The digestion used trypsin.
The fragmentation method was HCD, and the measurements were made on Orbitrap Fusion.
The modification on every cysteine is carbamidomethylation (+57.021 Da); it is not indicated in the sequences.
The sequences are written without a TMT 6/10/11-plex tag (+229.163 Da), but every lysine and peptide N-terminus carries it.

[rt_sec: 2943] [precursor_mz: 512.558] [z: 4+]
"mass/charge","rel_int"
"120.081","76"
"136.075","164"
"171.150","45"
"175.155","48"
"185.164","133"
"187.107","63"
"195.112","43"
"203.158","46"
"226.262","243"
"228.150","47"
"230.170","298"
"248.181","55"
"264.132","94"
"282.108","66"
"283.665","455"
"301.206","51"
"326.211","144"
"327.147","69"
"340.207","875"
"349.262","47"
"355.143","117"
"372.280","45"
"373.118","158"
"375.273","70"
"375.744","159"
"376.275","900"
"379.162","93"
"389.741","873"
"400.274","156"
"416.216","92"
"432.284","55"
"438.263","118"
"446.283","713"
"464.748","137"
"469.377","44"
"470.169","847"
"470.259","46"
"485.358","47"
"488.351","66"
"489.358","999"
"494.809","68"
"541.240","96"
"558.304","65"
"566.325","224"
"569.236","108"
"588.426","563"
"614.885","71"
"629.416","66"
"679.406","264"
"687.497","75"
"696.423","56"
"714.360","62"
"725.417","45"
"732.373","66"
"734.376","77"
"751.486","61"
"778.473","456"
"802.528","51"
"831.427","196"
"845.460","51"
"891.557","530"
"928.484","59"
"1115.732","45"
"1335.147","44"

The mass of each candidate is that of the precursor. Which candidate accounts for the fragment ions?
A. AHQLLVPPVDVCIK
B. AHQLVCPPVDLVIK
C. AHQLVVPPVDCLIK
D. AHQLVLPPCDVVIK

Which one? D, AHQLVLPPCDVVIK. The b and y ions that match come to 11 for A, 11 for B, 10 for C and 16 for D.

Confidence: 0.99
Matched peaks:
| m/z | ion |
|---|---|
| 376.275 | y1+ |
| 489.358 | y2+ |
| 588.426 | y3+ |
| 687.497 | y4+ |
| 802.528 | y5+ |
| 301.206 | b1+ |
| 438.263 | b2+ |
| 566.325 | b3+ |
| 283.665 | b3++ |
| 679.406 | b4+ |
| 340.207 | b4++ |
| 778.473 | b5+ |
| 389.741 | b5++ |
| 891.557 | b6+ |
| 446.283 | b6++ |
| 494.809 | b7++ |
| 195.112 | internal PP |
| 355.143 | internal PPC |
| 373.118 | internal PCD |
| 470.169 | internal PPCD |
| 569.236 | internal PPCDV |
| 230.170 | intact tag |